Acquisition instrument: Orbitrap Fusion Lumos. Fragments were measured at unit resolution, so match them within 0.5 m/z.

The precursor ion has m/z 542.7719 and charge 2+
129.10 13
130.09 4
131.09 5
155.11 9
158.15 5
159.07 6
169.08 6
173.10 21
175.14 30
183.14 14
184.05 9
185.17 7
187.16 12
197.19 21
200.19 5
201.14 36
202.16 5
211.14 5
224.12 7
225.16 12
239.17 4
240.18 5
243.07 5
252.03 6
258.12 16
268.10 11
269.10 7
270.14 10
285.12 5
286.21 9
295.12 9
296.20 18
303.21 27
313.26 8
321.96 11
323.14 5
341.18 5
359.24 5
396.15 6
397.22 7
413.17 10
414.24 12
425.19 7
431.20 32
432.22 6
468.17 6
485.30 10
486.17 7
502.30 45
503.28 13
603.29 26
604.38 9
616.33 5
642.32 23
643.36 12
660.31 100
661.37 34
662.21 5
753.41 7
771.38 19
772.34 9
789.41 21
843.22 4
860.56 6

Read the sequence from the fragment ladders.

Precursor m/z = 542.7719, charge = 2+, neutral mass = 1083.529 Da.

The y ions, taken from the C-terminus, build up from water plus a proton (19.018):
y1 175.14: +156.12 = R
y2 303.21: +128.07 = K/Q
y3 431.20: +127.99 = K/Q
y4 502.30: +71.10 = A
y5 603.29: +100.99 = T
y6 660.31: +57.02 = G
y7 789.41: +129.10 = E
y8 860.56: +71.15 = A
Final y -> MH+: 223.98 = possibly H + S (order not shown)

b series, N-terminal residue first, counted from a proton (1.007):
b2 225.16: +224.15 = possibly H + S (order not shown)
b3 296.20: +71.04 = A
b4 425.19: +128.99 = E

What the steps support is [224.15 Da]AEGTA(K/Q)(K/Q)R; they leave the rest open.

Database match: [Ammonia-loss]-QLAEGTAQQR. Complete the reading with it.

224.15 Da is [Ammonia-loss]-QL, whose residues add up to 224.116.
Its calculated mass is 1083.531 Da, and the precursor gives 1083.529.

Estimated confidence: very high, 99%
Ions assigned: 158.15 y1-17 | 175.14 y1 | 197.19 a2 | 225.16 b2 | 268.10 a3 | 285.12 y2-18 | 286.21 y2-17 | 296.20 b3 | 303.21 y2 | 397.22 a4 | 413.17 y3-18 | 414.24 y3-17 | 425.19 b4 | 431.20 y3 | 432.22 y3 M+1 | 485.30 y4-17 | 502.30 y4 | 503.28 y4 M+1 | 603.29 y5 | 604.38 y5 M+1 | 642.32 y6-18 | 660.31 y6 | 661.37 y6 M+1 | 771.38 y7-18 | 789.41 y7 | 860.56 y8